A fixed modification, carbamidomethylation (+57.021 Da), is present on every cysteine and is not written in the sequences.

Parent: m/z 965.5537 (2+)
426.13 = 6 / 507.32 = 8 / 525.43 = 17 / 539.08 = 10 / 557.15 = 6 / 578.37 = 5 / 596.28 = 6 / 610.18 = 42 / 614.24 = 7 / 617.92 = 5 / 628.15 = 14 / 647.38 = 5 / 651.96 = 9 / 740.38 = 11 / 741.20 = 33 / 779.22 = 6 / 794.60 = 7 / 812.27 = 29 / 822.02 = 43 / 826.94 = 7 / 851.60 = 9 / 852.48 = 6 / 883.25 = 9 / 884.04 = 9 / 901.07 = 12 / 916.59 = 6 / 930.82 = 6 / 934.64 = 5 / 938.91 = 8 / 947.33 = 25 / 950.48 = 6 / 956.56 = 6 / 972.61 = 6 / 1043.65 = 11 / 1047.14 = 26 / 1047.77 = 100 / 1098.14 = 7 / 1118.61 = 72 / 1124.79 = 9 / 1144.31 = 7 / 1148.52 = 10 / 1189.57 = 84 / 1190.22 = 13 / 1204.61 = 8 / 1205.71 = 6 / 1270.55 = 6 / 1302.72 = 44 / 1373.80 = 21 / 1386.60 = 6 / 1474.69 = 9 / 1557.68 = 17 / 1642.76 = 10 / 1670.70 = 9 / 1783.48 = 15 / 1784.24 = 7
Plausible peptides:
* [+42.0106]-SSAPATAIAAPVEHIVLIK (99%)
Molecular formula: C88H148N22O26
Explained intensity: 68%
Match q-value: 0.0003
Precursor neutral mass: 1929.093 Da
Order not shown by the fragments: S2-A3, P4-A5, E13-V16, I18-K19
Peaks accounted for:
851.60 → y(7)
950.48 → y(8) +V
1047.77 → y(9) +P
1118.61 → y(10) +A
1189.57 → y(11) +A
1302.72 → y(12) +I
651.96 → y(12)++
1373.80 → y(13) +A
1474.69 → y(14) +T
1642.76 → y(16) +PA
822.02 → y(16)++
901.07 → y(18)++ +SA
557.15 → b(6)
628.15 → b(7) +A
741.20 → b(8) +I
812.27 → b(9) +A
883.25 → b(10) +A
1557.68 → b(16)
1670.70 → b(17) +L
539.08 → b(6)-H2O
610.18 → b(7)-H2O
956.56 → precursor-H2O++
852.48 → y(7) iso1

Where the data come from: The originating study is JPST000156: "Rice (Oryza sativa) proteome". Sample source (organism): Oryza sativa. Tryptic digests of cultured rice cell proteins, optionally fractionated by SCX or IEF; nanoLC-MS/MS on an LTQ Orbitrap hybrid ion trap-orbitrap. Recorded for this sample: material: undifferentiated cultured cells; extract: tryptic digest. The proteins were cleaved with trypsin. The instrument in this experiment was LTQ Orbitrap. Fragment tolerance: 0.5 m/z.